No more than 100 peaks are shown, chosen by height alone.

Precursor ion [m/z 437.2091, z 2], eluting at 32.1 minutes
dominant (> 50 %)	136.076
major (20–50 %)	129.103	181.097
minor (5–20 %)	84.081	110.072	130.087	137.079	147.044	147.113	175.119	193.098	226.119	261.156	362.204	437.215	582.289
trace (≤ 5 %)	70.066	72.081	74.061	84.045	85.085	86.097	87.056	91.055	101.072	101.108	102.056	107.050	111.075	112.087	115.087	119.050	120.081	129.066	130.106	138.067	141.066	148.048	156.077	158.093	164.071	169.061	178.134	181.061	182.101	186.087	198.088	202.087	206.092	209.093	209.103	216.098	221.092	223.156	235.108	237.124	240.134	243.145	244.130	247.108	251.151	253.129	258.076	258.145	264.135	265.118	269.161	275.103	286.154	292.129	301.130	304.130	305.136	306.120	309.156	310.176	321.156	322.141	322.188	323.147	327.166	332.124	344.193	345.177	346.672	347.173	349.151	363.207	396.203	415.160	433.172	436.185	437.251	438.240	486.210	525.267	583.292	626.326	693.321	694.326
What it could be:
- YQGYTNK - 99%
Calculated monoisotopic mass: 872.4028 Da | Explained intensity: 64% | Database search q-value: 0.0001 | Source protein: Large ribosomal subunit protein uL23 (rplW, Q99S23) | Organism: Staphylococcus aureus | Order not shown by the fragments: Y1-Q2
Peak labels:
immonium T	74.06
immonium Q-NH3	84.05
immonium K-NH3	84.08
immonium K-NH3 13C	85.09
immonium N	87.06
immonium Q	101.07
immonium K	101.11
y1-H2O	129.10
y1-NH3	130.09
y1-H2O 13C	130.11
immonium Y	136.08
immonium Y 13C	137.08
y1	147.11
QG-CO internal	158.09
QG internal	186.09
GY-CO internal	193.10
TN-H2O internal	198.09
TN internal	216.10
GY internal	221.09
YT-CO internal	237.12
y2-H2O	243.15
y2-NH3	244.13
YT-H2O internal	247.11
y2	261.16
a2	264.14
YT internal	265.12
b2-NH3	275.10
b2	292.13
GYT-H2O internal	304.13
GYT-H2O internal 13C	305.14
a3	321.16
GYT internal	322.14
b3-NH3	332.12
y3-H2O	344.19
y3-NH3	345.18
y6-H2O(2+)	346.67
y6-H2O(2+) 13C	347.17
b3	349.15
y3	362.20
y3 13C	363.21
GYTN internal	436.19
y4	525.27
y5	582.29
y5 13C	583.29
y6-NH3	693.32
y6-NH3 13C	694.33

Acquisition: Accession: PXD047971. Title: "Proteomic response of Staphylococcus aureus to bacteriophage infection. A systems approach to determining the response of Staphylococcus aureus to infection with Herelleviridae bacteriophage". The material is from Staphylococcus aureus. Cells were lysed with lysostaphin and deoxycholate, reduced with TCEP, alkylated with chloroacetamide, precipitated with chloroform-methanol, digested with trypsin and desalted on C18. Analysis was by nanoLC reversed-phase C18 on a Q Exactive HF-X with nano-ESI. Experimental condition: strain: SA191REV (sequence type 239); material: cells; medium: LB. Proteins were digested with trypsin.